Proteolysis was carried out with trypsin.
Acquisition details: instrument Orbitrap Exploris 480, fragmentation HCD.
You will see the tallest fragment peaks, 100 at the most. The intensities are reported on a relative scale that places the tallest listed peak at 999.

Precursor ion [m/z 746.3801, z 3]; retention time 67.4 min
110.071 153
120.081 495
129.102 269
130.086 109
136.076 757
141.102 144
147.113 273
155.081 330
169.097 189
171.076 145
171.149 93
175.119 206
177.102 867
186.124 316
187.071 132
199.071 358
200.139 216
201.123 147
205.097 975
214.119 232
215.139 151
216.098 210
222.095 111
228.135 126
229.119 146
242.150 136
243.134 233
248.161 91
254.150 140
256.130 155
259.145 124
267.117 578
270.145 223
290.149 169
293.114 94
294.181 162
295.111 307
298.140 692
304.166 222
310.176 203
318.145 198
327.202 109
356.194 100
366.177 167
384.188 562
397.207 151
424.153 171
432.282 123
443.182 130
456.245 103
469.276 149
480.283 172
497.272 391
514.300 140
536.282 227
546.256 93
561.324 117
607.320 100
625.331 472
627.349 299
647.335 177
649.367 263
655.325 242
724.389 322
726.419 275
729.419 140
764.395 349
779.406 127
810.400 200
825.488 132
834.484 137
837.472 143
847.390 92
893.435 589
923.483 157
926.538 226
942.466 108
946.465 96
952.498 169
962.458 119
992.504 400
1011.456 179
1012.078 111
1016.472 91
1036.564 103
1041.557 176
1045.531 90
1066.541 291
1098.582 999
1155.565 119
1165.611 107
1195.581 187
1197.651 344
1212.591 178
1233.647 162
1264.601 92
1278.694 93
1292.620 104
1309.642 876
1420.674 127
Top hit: GFVPASQIQPGYVEDLNQFK
Assignment confidence: 99%
Mods: none | Chemical formula: C103H153N25O31 | Calculated mass: 2236.1164 Da | Matched intensity: 41% | Backbone bonds with an ion: 12 of 19 | Order not shown by the fragments: G1-F2, P4-Q9, N17-Q18
Peak assignments: y1+ 147.113 | y2+ 294.181 | y4+ 536.282 | y5+ 649.367 | y6+ 764.395 | y7+ 893.435 | y8+ 992.504 | y9+ 1155.565 | y10+ 1212.591 | y11+ 1309.642 | y11++ 655.325 | b2+ 205.097 | b3+ 304.166 | y1-H2O+ 129.102 | y1-NH3+ 130.086 | y11-NH3+ 1292.620 | y12-NH3+ 1420.674 | a2+ 177.102 | internal PAS 256.130 | internal PGY 318.145 | internal LNQ 356.194 | internal PASQ 384.188 | internal PASQI 497.272 | internal PGYVE 546.256 | internal PASQIQ 625.331 | imm(F) 120.081 | imm(Y) 136.076